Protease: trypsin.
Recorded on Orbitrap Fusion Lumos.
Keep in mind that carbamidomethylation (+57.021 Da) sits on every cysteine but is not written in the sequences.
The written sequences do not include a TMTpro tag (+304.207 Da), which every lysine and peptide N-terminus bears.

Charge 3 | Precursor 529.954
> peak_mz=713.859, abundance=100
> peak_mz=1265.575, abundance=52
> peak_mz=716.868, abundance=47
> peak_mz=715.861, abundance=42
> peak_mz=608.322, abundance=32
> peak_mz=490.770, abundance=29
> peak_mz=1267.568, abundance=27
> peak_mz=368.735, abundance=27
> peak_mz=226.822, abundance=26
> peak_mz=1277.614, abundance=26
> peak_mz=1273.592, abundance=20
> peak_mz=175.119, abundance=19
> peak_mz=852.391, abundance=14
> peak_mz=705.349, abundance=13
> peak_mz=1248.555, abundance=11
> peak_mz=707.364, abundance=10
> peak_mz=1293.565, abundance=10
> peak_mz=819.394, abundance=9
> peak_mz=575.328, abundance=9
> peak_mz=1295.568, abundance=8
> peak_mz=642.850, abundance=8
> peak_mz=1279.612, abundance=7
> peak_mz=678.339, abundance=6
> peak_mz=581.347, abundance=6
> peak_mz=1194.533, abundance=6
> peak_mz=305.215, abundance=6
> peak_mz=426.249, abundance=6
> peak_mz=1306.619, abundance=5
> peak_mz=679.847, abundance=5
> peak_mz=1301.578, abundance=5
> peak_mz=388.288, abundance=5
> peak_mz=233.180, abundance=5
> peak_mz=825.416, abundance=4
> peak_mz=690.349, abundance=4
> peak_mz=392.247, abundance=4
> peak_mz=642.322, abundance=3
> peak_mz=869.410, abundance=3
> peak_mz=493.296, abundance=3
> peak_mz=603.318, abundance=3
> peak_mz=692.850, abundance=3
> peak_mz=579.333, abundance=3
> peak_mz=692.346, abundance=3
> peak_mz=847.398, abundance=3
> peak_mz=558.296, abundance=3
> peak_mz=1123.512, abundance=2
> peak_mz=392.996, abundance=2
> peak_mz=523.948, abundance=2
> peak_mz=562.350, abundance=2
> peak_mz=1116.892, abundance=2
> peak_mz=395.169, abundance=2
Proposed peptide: STDEDKER
Conf.: 99%
Modified residues: only the fixed ones
Elemental formula: C53[13C]14H112N14[15N]4O25
Theoretical neutral mass: 1586.8397 Da
Bonds covered: 7 of 7
Residues whose order the peaks leave open: none
Peak assignments:
m/z 175.119: y1
m/z 368.735: y3++
m/z 426.249: y4++
m/z 490.770: y5++
m/z 392.247: b1
m/z 493.296: b2
m/z 608.322: b3
m/z 852.391: b5
m/z 642.850: b6++
m/z 707.364: b7++
m/z 523.948: prec-H2O+++
m/z 305.215: intact tag